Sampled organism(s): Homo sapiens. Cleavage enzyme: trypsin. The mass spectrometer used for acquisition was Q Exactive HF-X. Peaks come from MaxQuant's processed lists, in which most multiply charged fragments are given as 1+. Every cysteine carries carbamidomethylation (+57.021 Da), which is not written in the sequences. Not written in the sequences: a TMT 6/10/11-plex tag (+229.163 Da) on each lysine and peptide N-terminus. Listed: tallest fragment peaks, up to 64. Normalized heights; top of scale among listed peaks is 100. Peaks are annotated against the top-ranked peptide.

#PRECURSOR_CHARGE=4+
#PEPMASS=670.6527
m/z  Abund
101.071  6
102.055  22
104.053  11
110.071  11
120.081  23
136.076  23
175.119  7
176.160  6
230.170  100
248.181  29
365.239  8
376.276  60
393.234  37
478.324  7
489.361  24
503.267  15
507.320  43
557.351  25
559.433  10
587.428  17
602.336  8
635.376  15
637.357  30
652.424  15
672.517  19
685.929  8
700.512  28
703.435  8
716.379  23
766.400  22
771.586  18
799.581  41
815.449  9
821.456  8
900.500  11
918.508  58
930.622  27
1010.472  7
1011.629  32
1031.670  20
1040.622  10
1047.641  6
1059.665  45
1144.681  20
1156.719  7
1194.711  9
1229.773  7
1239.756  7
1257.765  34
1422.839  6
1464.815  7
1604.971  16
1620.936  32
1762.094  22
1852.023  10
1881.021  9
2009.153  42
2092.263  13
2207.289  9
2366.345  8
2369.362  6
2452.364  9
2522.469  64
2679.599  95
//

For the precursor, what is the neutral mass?
Take the m/z, subtract 1.00728, multiply what remains by 4, and you get 2678.582 Da.

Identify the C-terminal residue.
K = lysine.

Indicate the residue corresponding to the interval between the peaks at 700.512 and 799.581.
Gap: 99.069 | Match: valine (V) | Residue mass: 99.068

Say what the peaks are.
376.28 y1 +K, 507.32 y2 +M, 635.38 y3 +Q, 821.46 y4 +W, 918.51 y5 +P, 1422.84 y7 +FK, 1620.94 y9 +PT, 1881.02 y11 +ME, 587.43 b1 +K, 700.51 b2 +L, 799.58 b3 +V, 930.62 b4 +M, 1059.67 b5 +E, 1156.72 b6 +P, 1257.77 b7 +T, 1762.09 b9 +FK, 1239.76 b7-H2O, 559.43 a1, 672.52 a2, 771.59 a3, 1031.67 a5, 1229.77 a7, 2679.60 precursor, 703.44 internal PTFK, 101.07 imm(Q), 102.06 imm(E), 104.05 imm(M), 120.08 imm(F), 230.17 intact tag

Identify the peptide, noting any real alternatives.
KLVMEPTFKPWQMK (confidence 99%)

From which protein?
Presequence protease, mitochondrial (PITRM1, Q5JRX3), residues 841 to 854.

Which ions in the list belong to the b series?
b1, b2, b3, b4, b5, b6, b7 and b9.

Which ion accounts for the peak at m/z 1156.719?
m/z 1156.719 is labelled b6, which refers to the first 6 residues (KLVMEP), charge 1+.